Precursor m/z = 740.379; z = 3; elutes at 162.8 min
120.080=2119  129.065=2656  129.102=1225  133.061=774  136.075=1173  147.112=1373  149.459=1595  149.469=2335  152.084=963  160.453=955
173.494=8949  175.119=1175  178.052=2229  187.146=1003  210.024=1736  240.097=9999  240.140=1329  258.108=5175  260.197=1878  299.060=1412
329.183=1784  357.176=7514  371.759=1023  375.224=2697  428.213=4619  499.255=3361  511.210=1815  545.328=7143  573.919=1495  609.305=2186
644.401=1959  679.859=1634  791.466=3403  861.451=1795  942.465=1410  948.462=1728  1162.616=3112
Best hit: [Acetyl]-SQVAAESTAGLDQQFVGLDLK
Match confidence: 0.99
Alternative assignments: none close
Elemental formula: C96H155N25O35; Intensity explained: 61%; Source protein: ATP-dependent RNA helicase DDX3Y (Ddx3y, Q62095); Protein positions: 2-22; Neutral mass: 2218.115 Da; Order taken from the database: S1-Q2, E6-L11, D12-Q14, G17-L18
Fragment annotation: 240.097 = b2-H2O, 357.176 = b3, 545.328 = y5, 258.108 = b2, 428.213 = b4, 791.466 = y7, 499.255 = b5, 1162.616 = y10, 375.224 = y3, 129.065 = internal AG, 120.080 = immonium F, 644.401 = y6, 260.197 = y2, 329.183 = a3, 147.112 = y1, 129.102 = y1-H2O

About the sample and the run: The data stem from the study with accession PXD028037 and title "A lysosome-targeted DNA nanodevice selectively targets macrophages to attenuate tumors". The material is from Mus musculus. Proteins were subjected to digestion with trypsin. MS instrument: Orbitrap Fusion Lumos | fragmentation: HCD.